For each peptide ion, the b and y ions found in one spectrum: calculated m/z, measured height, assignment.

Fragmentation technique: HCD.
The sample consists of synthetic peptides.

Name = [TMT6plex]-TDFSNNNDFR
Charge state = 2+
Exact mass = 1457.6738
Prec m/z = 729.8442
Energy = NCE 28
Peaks
175.119,0.070 "y1"
322.187,1.000 "y2"
331.218,0.050 "b1"
437.214,0.010 "y3"
446.245,0.210 "b2"
593.313,0.040 "b3"
680.345,0.030 "b4"
779.343,0.010 "y6"
794.388,0.030 "b5"
866.375,0.030 "y7"
908.431,0.030 "b6"
1013.444,0.130 "y8"
1022.474,0.030 "b7"
1128.470,0.030 "y9"
1137.501,0.520 "b8"
1284.569,0.030 "b9"

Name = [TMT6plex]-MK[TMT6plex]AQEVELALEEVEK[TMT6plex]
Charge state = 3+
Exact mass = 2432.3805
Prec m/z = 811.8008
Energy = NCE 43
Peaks
359.738,0.080 "b2++"
361.211,0.080 "b1"
376.276,0.480 "y1"
395.257,0.090 "b3++"
459.286,0.330 "b4++"
505.318,0.330 "y2"
523.800,1.000 "y7++"
573.341,0.440 "b6++"
604.387,0.200 "y3"
637.863,0.920 "b7++"
694.405,0.210 "b8++"
718.469,0.050 "b2"
729.923,0.100 "b9++"
733.429,0.120 "y4"
789.506,0.040 "b3"
862.472,0.100 "y5"
917.564,0.040 "b4"
975.556,0.060 "y6"
1046.593,0.120 "y7"
1145.675,0.030 "b6"
1159.677,0.010 "y8"
1274.718,0.040 "b7"
1387.788,0.010 "y10"

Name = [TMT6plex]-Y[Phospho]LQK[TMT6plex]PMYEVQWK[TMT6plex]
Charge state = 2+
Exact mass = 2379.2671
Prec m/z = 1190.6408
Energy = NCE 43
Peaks
376.276,1.000 "y1"
473.200,0.770 "b1"
562.355,0.850 "y2"
586.284,0.250 "b2"
690.414,0.470 "y3"
714.343,0.530 "b3"
789.482,0.190 "y4"
796.403,0.250 "b8++"
845.938,0.140 "b9++"
918.525,0.160 "y5"
1071.600,0.330 "b4"

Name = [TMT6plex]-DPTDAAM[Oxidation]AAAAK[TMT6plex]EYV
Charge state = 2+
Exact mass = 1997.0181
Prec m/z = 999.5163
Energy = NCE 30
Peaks
345.197,1.000 "b1"
442.250,0.040 "b2"
543.298,0.060 "b3"
658.325,0.820 "b4"
729.362,0.130 "b5"
767.450,0.140 "y4"
794.924,0.160 "b12++"
800.399,0.150 "b6"
838.487,0.170 "y5"
859.445,0.230 "b13++"
909.524,0.220 "y6"
940.977,0.230 "b14++"
947.434,0.060 "b7"
980.561,0.130 "y7"
1018.471,0.050 "b8"
1051.599,0.110 "y8"
1198.634,0.050 "y9"
1231.583,0.050 "b11"
1340.708,0.180 "y11"
1653.836,0.120 "y14"

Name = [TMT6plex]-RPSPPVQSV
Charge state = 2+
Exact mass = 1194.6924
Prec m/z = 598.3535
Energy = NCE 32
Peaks
118.086,0.060 "y1"
205.118,0.180 "y2"
333.177,0.080 "y3"
334.208,0.030 "b4++"
382.734,0.180 "b5++"
386.271,0.140 "b1"
432.269,0.250 "b6++"
496.298,1.000 "b7++"
529.298,0.030 "y5"
539.814,0.440 "b8++"
570.356,0.070 "b3"
626.351,0.180 "y6"
810.436,0.030 "y8"
863.530,0.210 "b6"
991.589,0.120 "b7"
1078.621,0.010 "b8"

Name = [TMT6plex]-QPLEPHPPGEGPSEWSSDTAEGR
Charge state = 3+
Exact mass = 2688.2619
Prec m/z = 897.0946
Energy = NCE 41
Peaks
175.119,0.110 "y1"
232.140,0.250 "y2"
358.229,1.000 "b1"
361.183,0.030 "y3"
432.220,0.060 "y4"
455.282,0.120 "b2"
466.264,0.050 "b6++"
533.268,0.410 "y5"
568.366,0.260 "b3"
648.295,0.040 "y6"
661.286,0.020 "y12++"
697.408,0.780 "b4"
735.327,0.070 "y7"
794.461,0.090 "b5"
822.359,0.200 "y8"
831.356,0.060 "y16++"
879.882,0.080 "y17++"
931.520,0.090 "b6"
1008.438,0.180 "y9"
1137.481,0.040 "y10"
1224.513,0.030 "y11"
1321.566,0.070 "y12"
1378.587,0.100 "y13"
1507.630,0.020 "y14"
1564.651,0.040 "y15"
1661.704,0.040 "y16"

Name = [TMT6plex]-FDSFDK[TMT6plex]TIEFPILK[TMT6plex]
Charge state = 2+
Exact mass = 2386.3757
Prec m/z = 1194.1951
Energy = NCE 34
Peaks
376.276,0.720 "y1"
377.239,0.060 "b1"
489.360,0.470 "y2"
492.266,0.300 "b2"
579.298,0.070 "b3"
602.444,0.020 "y3"
699.497,0.820 "y4"
706.895,0.030 "b8++"
726.366,0.060 "b4"
771.416,0.220 "b9++"
774.002,1.000 "y9++"
831.516,0.100 "y10++"
841.393,0.480 "b5"
844.950,0.280 "b10++"
846.565,0.380 "y5"
893.477,0.130 "b11++"
905.050,0.050 "y11++"
948.566,0.700 "y12++"
950.019,0.250 "b12++"
975.608,0.220 "y6"
1006.079,0.100 "y13++"
1006.561,0.250 "b13++"
1088.692,0.090 "y7"
1189.739,0.080 "y8"
1198.651,0.100 "b6"
1299.698,0.050 "b7"
1412.783,0.070 "b8"
1541.825,0.140 "b9"
1546.997,0.110 "y9"
1688.894,0.080 "b10"

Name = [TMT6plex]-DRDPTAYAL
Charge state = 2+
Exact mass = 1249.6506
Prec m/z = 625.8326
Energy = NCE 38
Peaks
132.102,0.270 "y1"
203.139,0.370 "y2"
345.197,0.120 "b1"
357.193,0.030 "b4++"
366.202,0.050 "y3"
407.716,0.270 "b5++"
443.235,0.720 "b6++"
501.298,0.070 "b2"
524.767,1.000 "b7++"
538.287,0.040 "y5"
560.285,0.450 "b8++"
616.325,0.270 "b3"
635.340,0.060 "y6"
814.426,0.030 "b5"
885.463,0.160 "b6"
906.468,0.040 "y8"
1048.526,0.090 "b7"
1119.563,0.030 "b8"

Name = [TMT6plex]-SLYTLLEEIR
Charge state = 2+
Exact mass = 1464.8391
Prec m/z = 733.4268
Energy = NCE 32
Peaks
175.119,1.000 "y1"
288.203,0.946 "y2"
317.202,0.239 "b1"
417.246,0.239 "y3"
430.286,0.207 "b2"
546.288,0.065 "y4"
593.350,0.196 "b3"
659.372,0.076 "y5"
694.397,0.228 "b4"
772.456,0.087 "y6"
807.481,0.370 "b5"
873.504,0.163 "y7"
920.565,0.293 "b6"
1036.567,0.207 "y8"
1049.608,0.359 "b7"
1149.651,0.196 "y9"
1178.651,0.630 "b8"

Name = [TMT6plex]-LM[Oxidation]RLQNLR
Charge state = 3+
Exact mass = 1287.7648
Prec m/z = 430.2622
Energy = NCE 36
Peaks
175.119,1.000 "y1"
288.203,0.200 "y2"
322.198,0.030 "y5++"
323.699,0.050 "b3++"
343.254,0.550 "b1"
380.241,0.020 "b4++"
400.248,0.200 "y6++"
402.246,0.540 "y3"
490.290,0.060 "b2"
501.292,0.110 "b6++"
530.305,0.660 "y4"
557.834,0.030 "b7++"
643.389,0.500 "y5"

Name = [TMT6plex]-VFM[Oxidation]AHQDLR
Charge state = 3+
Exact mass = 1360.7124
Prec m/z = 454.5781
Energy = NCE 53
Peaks
175.119,0.740 "y1"
288.203,1.000 "y2"
329.239,0.800 "b1"
334.677,0.010 "y5++"
403.230,0.040 "y3"
476.307,0.400 "b2"
531.289,0.050 "y4"
623.342,0.020 "b3"
668.347,0.010 "y5"